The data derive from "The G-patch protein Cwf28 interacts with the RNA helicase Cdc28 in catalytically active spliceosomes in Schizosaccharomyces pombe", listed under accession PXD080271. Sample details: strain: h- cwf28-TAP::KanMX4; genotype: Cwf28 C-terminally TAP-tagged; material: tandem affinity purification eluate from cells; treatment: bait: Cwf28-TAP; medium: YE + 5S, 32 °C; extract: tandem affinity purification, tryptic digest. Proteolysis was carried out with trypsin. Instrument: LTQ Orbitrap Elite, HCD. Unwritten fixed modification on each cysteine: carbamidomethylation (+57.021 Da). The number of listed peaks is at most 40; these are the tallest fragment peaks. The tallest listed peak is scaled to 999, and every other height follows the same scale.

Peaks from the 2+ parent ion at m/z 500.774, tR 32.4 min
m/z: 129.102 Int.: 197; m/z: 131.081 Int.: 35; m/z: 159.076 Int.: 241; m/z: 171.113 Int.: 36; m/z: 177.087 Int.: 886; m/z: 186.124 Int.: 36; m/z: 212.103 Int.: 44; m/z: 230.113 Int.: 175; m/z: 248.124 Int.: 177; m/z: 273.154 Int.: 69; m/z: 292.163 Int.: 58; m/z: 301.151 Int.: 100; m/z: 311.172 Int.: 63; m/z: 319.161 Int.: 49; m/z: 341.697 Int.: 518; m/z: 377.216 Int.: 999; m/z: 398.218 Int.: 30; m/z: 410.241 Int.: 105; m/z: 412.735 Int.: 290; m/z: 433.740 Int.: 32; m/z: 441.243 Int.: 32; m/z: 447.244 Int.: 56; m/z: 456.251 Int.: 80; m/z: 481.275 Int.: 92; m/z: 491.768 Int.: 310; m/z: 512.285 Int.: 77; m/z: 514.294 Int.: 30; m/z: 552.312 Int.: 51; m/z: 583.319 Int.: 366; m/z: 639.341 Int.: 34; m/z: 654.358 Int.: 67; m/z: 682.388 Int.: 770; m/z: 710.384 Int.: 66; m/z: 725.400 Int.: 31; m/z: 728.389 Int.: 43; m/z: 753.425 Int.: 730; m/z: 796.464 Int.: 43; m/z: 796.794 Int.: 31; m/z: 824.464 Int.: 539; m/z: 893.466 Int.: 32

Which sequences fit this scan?
SGKPAAAVAASA - 0.99

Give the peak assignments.
159.076 (y(2)-H2O), 171.113 (AV internal), 177.087 (y(2)), 186.124 (GK internal), 230.113 (y(3)-H2O), 248.124 (y(3)), 273.154 (b(3)), 292.163 (b(7)(2+)), 301.151 (y(4)-H2O), 311.172 (PAAA internal), 319.161 (y(4)), 341.697 (b(8)(2+)), 377.216 (b(9)(2+)), 410.241 (PAAAV internal), 412.735 (b(10)(2+)), 441.243 (b(5)), 447.244 (b(11)-H2O(2+)), 456.251 (b(11)(2+)), 481.275 (PAAAVA internal), 491.768 (p-H2O(2+)), 512.285 (b(6)), 583.319 (b(7)), 682.388 (b(8)), 710.384 (y(9)-H2O), 728.389 (y(9)), 753.425 (b(9)), 796.464 (a(10)), 824.464 (b(10))

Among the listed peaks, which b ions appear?
b3, b5, b6, b7, b8, b9, b10 and b11.

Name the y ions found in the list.
y2, y3, y4 and y9.

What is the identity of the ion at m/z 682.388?
It is b(8) at m/z 682.388: the first 8 residues (SGKPAAAV), charge 1+.